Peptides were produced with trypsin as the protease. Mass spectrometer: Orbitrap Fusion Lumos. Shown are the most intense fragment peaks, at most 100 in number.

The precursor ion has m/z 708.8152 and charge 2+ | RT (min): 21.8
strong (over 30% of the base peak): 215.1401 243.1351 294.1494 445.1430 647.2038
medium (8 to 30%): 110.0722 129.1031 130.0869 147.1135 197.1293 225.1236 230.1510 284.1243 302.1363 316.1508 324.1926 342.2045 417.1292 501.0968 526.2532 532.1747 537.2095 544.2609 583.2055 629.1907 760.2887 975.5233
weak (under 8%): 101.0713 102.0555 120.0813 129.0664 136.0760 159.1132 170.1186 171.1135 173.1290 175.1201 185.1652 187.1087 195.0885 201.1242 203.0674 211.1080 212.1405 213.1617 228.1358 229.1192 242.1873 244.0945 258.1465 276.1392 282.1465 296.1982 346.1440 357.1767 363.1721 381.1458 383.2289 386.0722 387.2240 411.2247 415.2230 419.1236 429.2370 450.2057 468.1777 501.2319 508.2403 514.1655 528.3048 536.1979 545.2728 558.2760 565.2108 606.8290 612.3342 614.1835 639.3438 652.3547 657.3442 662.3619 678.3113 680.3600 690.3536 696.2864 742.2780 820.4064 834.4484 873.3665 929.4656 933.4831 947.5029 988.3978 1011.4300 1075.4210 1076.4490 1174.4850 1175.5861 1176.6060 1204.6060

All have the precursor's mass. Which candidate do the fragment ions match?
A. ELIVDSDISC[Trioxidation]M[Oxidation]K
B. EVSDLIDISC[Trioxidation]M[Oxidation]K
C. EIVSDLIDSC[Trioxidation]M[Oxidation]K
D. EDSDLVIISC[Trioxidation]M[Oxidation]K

C, peptide EIVSDLIDSC[Trioxidation]M[Oxidation]K. In terms of matched b and y ions, the counts are 8 for A, 10 for B, 15 for C and 4 for D.

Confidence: fairly high, 90%
Fragment assignments: a1+ (102.0555); y1-H2O+ (129.1031); y1-NH3+ (130.0869); y1+ (147.1135); internal-VS-CO (159.1132); internal-IV-CO (185.1652); internal-VS (187.1087); internal-DL-CO (201.1242); internal-SD (203.0674); internal-IV (213.1617); a2+ (215.1401); b2-H2O+ (225.1236); internal-DL (229.1192); y2-CH4SO+ (230.1510); b2+ (243.1351); y2-H2O+ (276.1392); internal-VSD-H2O (284.1243); y2+ (294.1494); internal-VSD (302.1363); internal-SDL (316.1508); b3-H2O+ (324.1926); b3+ (342.2045); y3-CH4SO+ (381.1458); internal-SC[Trioxidation]M[Oxidation] (386.0722); b4-H2O+ (411.2247); internal-IVSD (415.2230); b4+ (429.2370); y3+ (445.1430); y4-CH4SO+ (468.1777); internal-DSC[Trioxidation]M[Oxidation] (501.0968); y4-H2O+ (514.1655); b5-H2O+ (526.2532); y4+ (532.1747); b5+ (544.2609); y5-CH4SO+ (583.2055); y5-H2O+ (629.1907); b6-H2O+ (639.3438); y5+ (647.2038); b6+ (657.3442); y6-CH4SO+ (696.2864); y6-H2O+ (742.2780); y6+ (760.2887); y7+ (873.3665); y8+ (988.3978); y9-CH4SO+ (1011.4300); y9+ (1075.4210); y10+ (1174.4850)